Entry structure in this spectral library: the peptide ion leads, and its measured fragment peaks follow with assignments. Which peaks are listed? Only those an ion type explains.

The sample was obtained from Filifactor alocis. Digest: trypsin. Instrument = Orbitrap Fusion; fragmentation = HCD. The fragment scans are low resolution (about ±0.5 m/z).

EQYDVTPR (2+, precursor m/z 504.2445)
175.07/7.7 y1
240.02/50.1 b2-H2O
255.09/14.6 y2-NH3
258.09/10.3 b2
272.13/45.7 y2
373.21/64.0 y3
374.16/10.2 y3 iso1
403.22/13.9 b3-H2O
430.72/14.1 y7-H2O 2+
454.15/6.8 y4-H2O
472.20/63.5 y4
473.23/14.7 y4 iso1
569.19/2.9 y5-H2O
587.32/83.1 y5
588.28/16.2 y5 iso1
732.34/3.3 y6-H2O
750.26/100.0 y6
751.38/37.6 y6 iso1
Estimated confidence: 0.99